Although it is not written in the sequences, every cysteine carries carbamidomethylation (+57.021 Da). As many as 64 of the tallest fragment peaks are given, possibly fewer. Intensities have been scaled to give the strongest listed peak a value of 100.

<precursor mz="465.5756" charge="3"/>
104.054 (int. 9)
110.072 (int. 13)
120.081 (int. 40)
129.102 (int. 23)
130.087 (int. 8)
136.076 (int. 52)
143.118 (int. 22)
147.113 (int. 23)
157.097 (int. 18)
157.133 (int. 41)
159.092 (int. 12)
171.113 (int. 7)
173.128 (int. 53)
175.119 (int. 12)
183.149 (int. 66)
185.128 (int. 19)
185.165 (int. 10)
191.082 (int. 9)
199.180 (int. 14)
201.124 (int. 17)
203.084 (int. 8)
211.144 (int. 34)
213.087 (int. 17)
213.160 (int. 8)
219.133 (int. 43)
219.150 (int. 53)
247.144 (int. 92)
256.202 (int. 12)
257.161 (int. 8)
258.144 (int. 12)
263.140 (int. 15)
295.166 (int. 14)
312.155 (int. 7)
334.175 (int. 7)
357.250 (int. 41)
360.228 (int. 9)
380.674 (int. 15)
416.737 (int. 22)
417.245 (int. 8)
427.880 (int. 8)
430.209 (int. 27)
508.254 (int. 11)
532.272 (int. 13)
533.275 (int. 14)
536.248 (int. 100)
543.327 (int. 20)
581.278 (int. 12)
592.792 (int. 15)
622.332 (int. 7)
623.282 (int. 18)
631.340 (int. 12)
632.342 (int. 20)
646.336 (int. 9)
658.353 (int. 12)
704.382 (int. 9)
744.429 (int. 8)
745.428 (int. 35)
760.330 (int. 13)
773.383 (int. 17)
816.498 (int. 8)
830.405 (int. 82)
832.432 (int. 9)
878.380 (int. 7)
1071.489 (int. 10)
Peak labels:
104.054,imm. M
110.072,imm. H
175.119,y1
183.149,a2
211.144,b2
312.155,int. PDV
380.674,y6 2+
427.880,y11 3+
430.209,y7 2+
508.254,y4
536.248,y9 2+
592.792,y10 2+
623.282,y5
1071.489,y9
Top candidate: LPLPDVHDTMTR, high, 99%
Mods: none
Formula: C60H99N17O19S
Theoretical neutral mass: 1393.7024 Da
Matched intensity: 25%
Protein's organism: Psylliodes chrysocephalus
Order not fixed by the main ion series: P4-D5, T9-T11

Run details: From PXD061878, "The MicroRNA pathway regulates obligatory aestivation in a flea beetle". Sample organism: Psylliodes chrysocephalus. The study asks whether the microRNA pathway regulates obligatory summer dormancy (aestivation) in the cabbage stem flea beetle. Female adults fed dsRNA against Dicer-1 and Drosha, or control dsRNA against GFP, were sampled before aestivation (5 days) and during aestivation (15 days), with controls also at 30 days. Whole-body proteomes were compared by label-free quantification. Sample details: material: whole body, adult females (pool of 4). Proteins were cut into peptides with trypsin. MS/MS on Q Exactive, fragmentation by HCD.